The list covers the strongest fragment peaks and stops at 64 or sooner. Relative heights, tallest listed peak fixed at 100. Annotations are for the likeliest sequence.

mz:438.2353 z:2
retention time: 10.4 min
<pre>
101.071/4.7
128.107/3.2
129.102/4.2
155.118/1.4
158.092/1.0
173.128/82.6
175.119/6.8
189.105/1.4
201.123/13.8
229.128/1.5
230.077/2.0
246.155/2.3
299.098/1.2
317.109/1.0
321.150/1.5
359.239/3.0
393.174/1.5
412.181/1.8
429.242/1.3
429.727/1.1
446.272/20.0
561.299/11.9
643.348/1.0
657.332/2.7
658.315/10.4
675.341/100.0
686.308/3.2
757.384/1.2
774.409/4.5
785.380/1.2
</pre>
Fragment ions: y1 +R at 175.12 | y2 +A at 246.16 | y3 +L at 359.24 | y4 +S at 446.27 | y5 +D at 561.30 | y6 +N at 675.34 | y7 +V at 774.41 | b2 +TV at 201.12 | y1-NH3 at 158.09 | y2-NH3 at 229.13 | y4-NH3 at 429.24 | y6-H2O at 657.33 | y6-NH3 at 658.32 | y7-NH3 at 757.38 | b4-H2O at 412.18 | a2 at 173.13 | internal-ND at 230.08 | internal-NDS-H2O at 299.10 | internal-NDS at 317.11
Rank 1: TVNDSLAR, almost certain
Mods: none
Precursor mass error: +5.9 ppm
Matched intensity: 92%
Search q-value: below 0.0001
Protein match: Alanine--tRNA ligase (alaS, B2UKT4)
Protein positions: 790-797
Measured neutral mass: 874.456 Da
Order not shown by the fragments: none

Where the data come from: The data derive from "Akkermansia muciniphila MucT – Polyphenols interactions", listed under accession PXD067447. Sample organism: Akkermansia muciniphila ATCC BAA-835. Conditions of this sample: strain: MucT (ATCC BAA-835); material: cells; medium: basal medium; treatment: vehicle control; time: 21 h. The digest was prepared with trypsin. The measurements used Orbitrap Exploris 480 as the mass spectrometer and HCD for fragmentation.